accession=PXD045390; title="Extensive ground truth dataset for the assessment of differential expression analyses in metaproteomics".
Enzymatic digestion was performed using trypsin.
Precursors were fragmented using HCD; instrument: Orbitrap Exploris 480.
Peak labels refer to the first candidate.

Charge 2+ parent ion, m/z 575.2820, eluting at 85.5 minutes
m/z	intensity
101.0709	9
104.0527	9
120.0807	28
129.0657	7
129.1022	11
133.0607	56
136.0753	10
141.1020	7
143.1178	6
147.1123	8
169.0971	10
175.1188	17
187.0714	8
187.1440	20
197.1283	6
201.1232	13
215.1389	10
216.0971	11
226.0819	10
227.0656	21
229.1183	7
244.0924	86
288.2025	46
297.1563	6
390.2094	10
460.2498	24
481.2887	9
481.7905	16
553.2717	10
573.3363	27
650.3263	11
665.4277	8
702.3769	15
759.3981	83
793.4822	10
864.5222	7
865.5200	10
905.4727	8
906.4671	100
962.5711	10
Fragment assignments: 175.1188 is y1 +R; 288.2025 is y2 +L; 460.2498 is y4 +GD; 573.3363 is y5 +I; 702.3769 is y6 +E; 759.3981 is y7 +G; 906.4671 is y8 +F; 244.0924 is b2 +DQ; 226.0819 is b2-H2O; 227.0656 is b2-NH3; 216.0971 is a2; 187.0714 is int GE; 201.1232 is int DL-CO; 229.1183 is int DL; 101.0709 is Q immonium; 120.0807 is F immonium
Assignment: DQFGEIGDLR (confidence 0.99)
Intensity explained: 65% | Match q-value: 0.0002 | Neutral mass: 1148.549 Da